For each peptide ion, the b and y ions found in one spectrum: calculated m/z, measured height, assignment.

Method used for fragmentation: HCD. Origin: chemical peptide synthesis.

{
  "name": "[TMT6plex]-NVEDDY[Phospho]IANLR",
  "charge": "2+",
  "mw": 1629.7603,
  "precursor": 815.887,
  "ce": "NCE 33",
  "m_z": [802.378, 175.119, 344.213, 687.351, 829.397, 288.203, 443.282, 944.424, 572.324, 1045.408, 402.246, 473.283, 1059.451, 1158.492, 1229.529, 1287.562, 1343.572, 1456.656, 1188.493, 586.367],
  "rel_int": [100, 98, 93, 75, 72, 53, 53, 47, 44, 38, 24, 23, 19, 19, 16, 16, 16, 16, 14, 12],
  "assignment": ["b5", "y1", "b1", "b4", "y6", "y2", "b2", "y7", "b3", "b6", "y3", "y4", "y8", "b7", "b8", "y10", "b9", "b10", "y9", "y5"]
}

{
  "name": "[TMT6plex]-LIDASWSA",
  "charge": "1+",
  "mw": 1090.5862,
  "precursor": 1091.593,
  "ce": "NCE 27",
  "m_z": [571.365, 729.434, 642.402, 915.514, 456.338, 1002.546, 343.254, 749.346, 363.166],
  "rel_int": [100, 80, 58, 51, 41, 41, 29, 2, 1],
  "assignment": ["b3", "b5", "b4", "b6", "b2", "b7", "b1", "y7", "y3"]
}

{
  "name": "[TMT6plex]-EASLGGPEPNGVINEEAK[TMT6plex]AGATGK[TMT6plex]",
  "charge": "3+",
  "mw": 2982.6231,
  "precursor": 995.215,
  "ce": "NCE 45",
  "m_z": [517.282, 359.213, 744.409, 430.250, 687.387, 970.504, 630.366, 662.403, 733.441, 433.297, 376.276, 534.345, 605.382, 841.462, 1161.736, 1238.621, 1090.698, 581.371, 1181.600, 545.853, 1290.778, 645.893, 767.435, 823.978, 1337.690, 1419.821, 1533.864, 1646.948, 1067.557],
  "rel_int": [100, 73, 58, 55, 53, 38, 36, 29, 27, 24, 18, 18, 9, 7, 6, 6, 5, 4, 4, 3, 3, 2, 2, 2, 2, 2, 2, 2, 1],
  "assignment": ["b3", "b1", "b6", "b2", "b5", "b8", "b4", "y5", "y6", "y2", "y1", "y3", "y4", "b7", "y8", "b11", "y7", "y8^2+", "b10", "y7^2+", "y9", "y9^2+", "y11^2+", "y12^2+", "b12", "y10", "y11", "y12", "b9"]
}

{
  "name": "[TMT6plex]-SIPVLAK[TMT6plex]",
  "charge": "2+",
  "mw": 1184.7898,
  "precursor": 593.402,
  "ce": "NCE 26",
  "m_z": [756.518, 430.286, 317.202, 376.276, 447.313, 560.397, 739.492, 626.407, 869.602, 810.529, 435.305, 378.763, 659.465],
  "rel_int": [100, 91, 16, 10, 9, 8, 7, 6, 6, 5, 4, 2, 2],
  "assignment": ["y5", "b2", "b1", "y1", "y2", "y3", "b5", "b4", "y6", "b6", "y6^2+", "y5^2+", "y4"]
}

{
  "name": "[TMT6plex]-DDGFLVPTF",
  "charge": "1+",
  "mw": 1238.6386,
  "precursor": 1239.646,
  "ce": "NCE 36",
  "m_z": [664.314, 777.398, 460.224, 517.246, 876.466, 345.197, 364.187, 267.134],
  "rel_int": [100, 69, 22, 22, 13, 7, 3, 2],
  "assignment": ["b4", "b5", "b2", "b3", "b6", "b1", "y3", "y2"]
}

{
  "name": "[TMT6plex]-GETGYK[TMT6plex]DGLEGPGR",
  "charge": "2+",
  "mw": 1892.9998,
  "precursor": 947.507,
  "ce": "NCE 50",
  "m_z": [386.215, 685.363, 175.119, 416.234, 574.303, 287.192, 517.282, 329.193, 737.367, 232.140, 605.329, 1209.652, 515.257, 628.341, 800.390],
  "rel_int": [100, 70, 57, 45, 33, 28, 21, 19, 12, 5, 5, 5, 4, 4, 4],
  "assignment": ["y4", "y7", "y1", "b2", "b4", "b1", "b3", "y3", "b5", "y2", "b7^2+", "b7", "y5", "y6", "y8"]
}

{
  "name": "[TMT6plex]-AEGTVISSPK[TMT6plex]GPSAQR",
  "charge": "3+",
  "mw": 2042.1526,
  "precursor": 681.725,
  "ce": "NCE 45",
  "m_z": [588.319, 687.387, 175.119, 301.207, 430.250, 487.271, 615.321, 800.472, 1243.696, 1069.632, 558.299, 887.504, 535.319, 1356.780, 1156.664, 374.215, 974.536, 303.178, 622.351, 972.579, 578.835, 678.893, 743.438, 1455.848, 461.247, 714.927, 935.028, 807.462, 835.480, 871.984, 1613.917, 728.428],
  "rel_int": [100, 73, 60, 37, 33, 28, 28, 24, 21, 19, 14, 14, 13, 10, 8, 7, 7, 5, 5, 5, 4, 4, 4, 4, 3, 3, 3, 2, 2, 2, 2, 1],
  "assignment": ["b4", "b5", "y1", "b1", "b2", "b3", "y6", "b6", "y10", "y8", "y5", "b7", "y8^2+", "y11", "y9", "y3", "b8", "y2", "y10^2+", "y7", "y9^2+", "y11^2+", "b11^2+", "y12", "y4", "b10^2+", "b15^2+", "y14^2+", "b13^2+", "y15^2+", "y14", "y12^2+"]
}

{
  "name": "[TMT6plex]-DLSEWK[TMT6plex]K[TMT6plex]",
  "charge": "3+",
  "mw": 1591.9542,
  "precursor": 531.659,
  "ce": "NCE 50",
  "m_z": [345.197, 376.276, 674.356, 545.313, 458.281, 860.435, 1048.656],
  "rel_int": [100, 53, 32, 28, 22, 7, 6],
  "assignment": ["b1", "y1", "b4", "b3", "b2", "b5", "y4"]
}

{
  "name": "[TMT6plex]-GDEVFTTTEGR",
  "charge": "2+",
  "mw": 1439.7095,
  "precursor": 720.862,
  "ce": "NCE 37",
  "m_z": [232.140, 630.330, 531.261, 402.219, 777.398, 175.119, 1039.505, 878.446, 910.463, 811.394, 1266.605, 664.326, 979.493, 1209.584, 563.278, 287.192, 462.231, 361.183, 1154.532, 1080.541],
  "rel_int": [100, 85, 73, 67, 58, 41, 40, 24, 24, 23, 17, 14, 12, 12, 11, 10, 10, 9, 8, 7],
  "assignment": ["y2", "b4", "b3", "b2", "b5", "y1", "y9", "b6", "y8", "y7", "b10", "y6", "b7", "b9", "y5", "b1", "y4", "y3", "y10", "b8"]
}